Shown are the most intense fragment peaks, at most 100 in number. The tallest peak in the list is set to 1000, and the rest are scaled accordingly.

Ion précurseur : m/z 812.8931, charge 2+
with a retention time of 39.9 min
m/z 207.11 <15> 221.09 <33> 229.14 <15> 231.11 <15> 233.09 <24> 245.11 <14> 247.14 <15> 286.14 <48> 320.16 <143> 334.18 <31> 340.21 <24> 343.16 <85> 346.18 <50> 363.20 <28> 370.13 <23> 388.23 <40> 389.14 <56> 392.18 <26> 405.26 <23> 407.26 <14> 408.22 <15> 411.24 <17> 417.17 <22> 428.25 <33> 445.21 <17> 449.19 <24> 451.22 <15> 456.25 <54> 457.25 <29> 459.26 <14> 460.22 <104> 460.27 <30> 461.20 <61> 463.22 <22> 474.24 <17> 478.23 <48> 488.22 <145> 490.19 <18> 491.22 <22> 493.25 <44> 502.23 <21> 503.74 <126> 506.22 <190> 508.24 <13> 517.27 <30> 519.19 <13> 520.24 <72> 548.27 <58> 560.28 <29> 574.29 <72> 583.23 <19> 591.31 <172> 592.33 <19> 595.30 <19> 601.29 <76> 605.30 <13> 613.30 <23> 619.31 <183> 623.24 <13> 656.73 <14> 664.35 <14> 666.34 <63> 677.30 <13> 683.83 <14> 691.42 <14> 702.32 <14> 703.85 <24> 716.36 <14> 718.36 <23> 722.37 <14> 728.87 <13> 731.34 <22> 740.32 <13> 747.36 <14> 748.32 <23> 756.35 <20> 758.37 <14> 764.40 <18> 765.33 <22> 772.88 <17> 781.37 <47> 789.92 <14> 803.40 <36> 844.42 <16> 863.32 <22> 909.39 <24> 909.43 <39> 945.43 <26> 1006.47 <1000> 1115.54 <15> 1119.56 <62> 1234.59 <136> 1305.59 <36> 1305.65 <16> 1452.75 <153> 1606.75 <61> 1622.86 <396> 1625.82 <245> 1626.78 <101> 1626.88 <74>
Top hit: YGVADLPGADAWYAR
Match confidence: 99%
Other possibilities: nothing close
Mods: none; Calculated mass: 1623.7682 Da; Intensity explained: 48%; Species: Caulobacter vibrioides; Residues whose order the peaks leave open: Y1-G2, G8-A9, W12-R15
Peak identities:
  1006.47 y9
  506.22 b5
  619.31 b6
  591.31 a6
  488.22 b5-H2O
  320.16 b3
  1234.59 y11
  503.74 y9²⁺
  343.16 GVAD internal
  601.29 b6-H2O
  666.34 y5
  1119.56 y10
  478.23 a5
  781.37 y6
  909.43 y8
  221.09 b2
  560.28 y10²⁺
  595.30 y4
  844.42 b9
  716.36 b7
  722.37 y14-H2O²⁺

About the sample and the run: Material from Caulobacter vibrioides NA1000 was analysed. Sample details: strain: NA1000; material: whole cells. Proteins were subjected to digestion with trypsin. Data were collected on timsTOF Pro.